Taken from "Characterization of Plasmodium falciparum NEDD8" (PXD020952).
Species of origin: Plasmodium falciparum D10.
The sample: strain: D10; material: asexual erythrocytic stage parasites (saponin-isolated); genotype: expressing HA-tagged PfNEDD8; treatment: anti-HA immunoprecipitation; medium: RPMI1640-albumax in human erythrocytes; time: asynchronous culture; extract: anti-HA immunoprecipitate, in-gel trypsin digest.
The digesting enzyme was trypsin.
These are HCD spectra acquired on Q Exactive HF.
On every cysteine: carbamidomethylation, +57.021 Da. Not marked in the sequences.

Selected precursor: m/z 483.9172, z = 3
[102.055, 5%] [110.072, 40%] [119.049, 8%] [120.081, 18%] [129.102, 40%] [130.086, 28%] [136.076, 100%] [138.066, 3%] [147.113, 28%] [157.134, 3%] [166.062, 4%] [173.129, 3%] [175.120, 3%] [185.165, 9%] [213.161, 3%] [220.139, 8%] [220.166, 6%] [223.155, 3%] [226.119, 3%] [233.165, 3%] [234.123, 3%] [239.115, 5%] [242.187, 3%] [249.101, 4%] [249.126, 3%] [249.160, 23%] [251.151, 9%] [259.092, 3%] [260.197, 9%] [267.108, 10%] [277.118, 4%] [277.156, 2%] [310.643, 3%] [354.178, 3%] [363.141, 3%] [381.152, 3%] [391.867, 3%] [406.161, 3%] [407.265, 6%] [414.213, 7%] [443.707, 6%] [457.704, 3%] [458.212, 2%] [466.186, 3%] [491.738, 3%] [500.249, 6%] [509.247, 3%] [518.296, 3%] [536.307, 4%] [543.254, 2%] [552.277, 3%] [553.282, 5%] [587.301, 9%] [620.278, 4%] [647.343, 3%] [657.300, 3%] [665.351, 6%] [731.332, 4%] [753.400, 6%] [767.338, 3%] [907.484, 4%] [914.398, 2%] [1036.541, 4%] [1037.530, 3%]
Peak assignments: 147.11 is y1, 260.20 is y2, 407.27 is y3, 536.31 is y4, 665.35 is y5, 907.48 is y7, 1036.54 is y8, 587.30 is y9++, 391.87 is y9+++, 277.16 is b2, 414.21 is b3, 543.25 is b4, 657.30 is b5, 129.10 is y1-H2O, 130.09 is y1-NH3, 242.19 is y2-H2O, 518.30 is y4-H2O, 647.34 is y5-H2O, 249.16 is a2, 223.16 is internal LH-CO, 239.12 is internal HE-CO, 249.13 is internal EF-CO, 251.15 is internal LH, 259.09 is internal EE, 267.11 is internal HE, 277.12 is internal EF, 363.14 is internal HEN-H2O, 381.15 is internal HEN, 406.16 is internal EEF, 509.25 is internal HENK, 102.06 is imm. E, 110.07 is imm. H, 120.08 is imm. F, 136.08 is imm. Y
ID: YLHENKEEFLK
Chance of being right: 99%
Theoretical neutral mass: 1448.7300 Da
Explained intensity: 77%
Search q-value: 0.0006
Protein: Phosphoethanolamine N-methyltransferase (PMT, Q8IDQ9)
Organism: Plasmodium falciparum
Observed mass: 1448.730 Da